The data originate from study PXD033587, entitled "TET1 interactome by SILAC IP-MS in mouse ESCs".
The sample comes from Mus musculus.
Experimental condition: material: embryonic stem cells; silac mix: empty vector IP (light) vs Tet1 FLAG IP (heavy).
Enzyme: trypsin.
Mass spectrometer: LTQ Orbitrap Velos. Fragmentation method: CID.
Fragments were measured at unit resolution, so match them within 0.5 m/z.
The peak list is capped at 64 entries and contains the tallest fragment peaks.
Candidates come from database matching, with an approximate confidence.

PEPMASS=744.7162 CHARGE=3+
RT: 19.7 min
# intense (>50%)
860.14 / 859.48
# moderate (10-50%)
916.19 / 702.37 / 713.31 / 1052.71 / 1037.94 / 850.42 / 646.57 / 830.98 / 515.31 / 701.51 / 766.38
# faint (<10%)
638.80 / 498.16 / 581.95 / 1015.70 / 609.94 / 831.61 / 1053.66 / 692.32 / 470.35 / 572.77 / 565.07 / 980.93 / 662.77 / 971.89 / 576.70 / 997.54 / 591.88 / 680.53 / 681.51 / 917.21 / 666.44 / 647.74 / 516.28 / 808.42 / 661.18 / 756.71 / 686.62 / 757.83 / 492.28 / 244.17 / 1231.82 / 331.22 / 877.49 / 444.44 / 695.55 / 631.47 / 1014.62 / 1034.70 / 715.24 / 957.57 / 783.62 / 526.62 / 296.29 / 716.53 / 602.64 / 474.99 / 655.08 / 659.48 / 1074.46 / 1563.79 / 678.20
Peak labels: b5 at 515.31 | b11-18^2 at 581.95 | y11^2 at 609.94 | y12^2 at 638.80 | b7 at 701.51 | y13^2 at 702.37 | b13^2 at 713.31 | b14^2 at 756.71 | y14^2 at 766.38 | y8 at 808.42 | y15^2 at 830.98 | b16^2 at 850.42 | y16^2 at 859.48 | y17^2 at 916.19 | b9 at 957.57 | b10-17 at 997.54 | b10 at 1014.62 | y10-18 at 1034.70 | y19^2 at 1037.94 | y10 at 1052.71 | y10 iso1 at 1053.66
Top hit: ASDQLGEQQGR[+10.0083]PFSSTHAAVK[+8.0142] - 99%
Mods: a heavy SILAC label on R11 and a heavy SILAC label on K21
Monoisotopic mass: 2231.1050 Da
Precursor error: +9.8 ppm
Intensity explained: 51%
Bond coverage: 12 of 20
Protein match: Nuclear mitotic apparatus protein 1 (Numa1, E9Q7G0)
Location: 935-955
Organism: Mus musculus
Observed mass: 2231.127 Da
Residues whose order the peaks leave open: A1-S2, D3-Q4, P12-F13, S15-T16, H17-K21